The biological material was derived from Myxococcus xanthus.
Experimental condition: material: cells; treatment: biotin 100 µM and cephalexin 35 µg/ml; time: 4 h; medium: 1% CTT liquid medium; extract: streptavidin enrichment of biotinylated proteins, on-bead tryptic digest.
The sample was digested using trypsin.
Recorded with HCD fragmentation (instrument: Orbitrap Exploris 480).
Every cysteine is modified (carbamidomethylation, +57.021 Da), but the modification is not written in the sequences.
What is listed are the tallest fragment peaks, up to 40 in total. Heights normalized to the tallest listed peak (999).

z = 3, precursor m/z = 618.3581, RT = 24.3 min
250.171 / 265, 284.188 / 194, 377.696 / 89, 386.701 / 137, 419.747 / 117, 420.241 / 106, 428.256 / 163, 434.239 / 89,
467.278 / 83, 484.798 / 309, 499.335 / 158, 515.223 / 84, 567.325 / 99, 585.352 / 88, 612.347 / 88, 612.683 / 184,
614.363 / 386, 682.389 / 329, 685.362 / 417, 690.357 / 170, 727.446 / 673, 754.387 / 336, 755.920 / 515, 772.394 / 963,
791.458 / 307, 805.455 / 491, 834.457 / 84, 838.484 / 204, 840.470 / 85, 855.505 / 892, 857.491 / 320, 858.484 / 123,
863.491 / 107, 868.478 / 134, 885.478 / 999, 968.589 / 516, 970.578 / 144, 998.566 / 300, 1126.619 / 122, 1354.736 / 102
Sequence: RVLNSDSILQIDRVPK
Confidence: very high, 99%
Competing matches: none found
Mods: none; Monoisotopic mass: 1852.0530 Da; Precursor error: -0.3 ppm; Intensity explained: 78%; Bond coverage: 9 of 15; Order not shown by the fragments: R1-D6, P15-K16
Peak annotations:
250.171 / 265 <y4++>, 284.188 / 194 <?>, 377.696 / 89 <b7-H2O++>, 386.701 / 137 <b7++>, 419.747 / 117 <y7-NH3++>, 420.241 / 106 <?>, 428.256 / 163 <y7++>, 434.239 / 89 <b8-H2O++>,
467.278 / 83 <?>, 484.798 / 309 <y8++>, 499.335 / 158 <y4+>, 515.223 / 84 <?>, 567.325 / 99 <?>, 585.352 / 88 <?>, 612.347 / 88 <?>, 612.683 / 184 <precursor-NH3+++>,
614.363 / 386 <y5+>, 682.389 / 329 <?>, 685.362 / 417 <b6+>, 690.357 / 170 <?>, 727.446 / 673 <y6+>, 754.387 / 336 <b7-H2O+>, 755.920 / 515 <b13++>, 772.394 / 963 <b7+>,
791.458 / 307 <?>, 805.455 / 491 <b14++>, 834.457 / 84 <?>, 838.484 / 204 <y7-NH3+>, 840.470 / 85 <y15-NH3++>, 855.505 / 892 <y7+>, 857.491 / 320 <?>, 858.484 / 123 <?>,
863.491 / 107 <?>, 868.478 / 134 <?>, 885.478 / 999 <b8+>, 968.589 / 516 <y8+>, 970.578 / 144 <?>, 998.566 / 300 <b9+>, 1126.619 / 122 <b10+>, 1354.736 / 102 <b12+>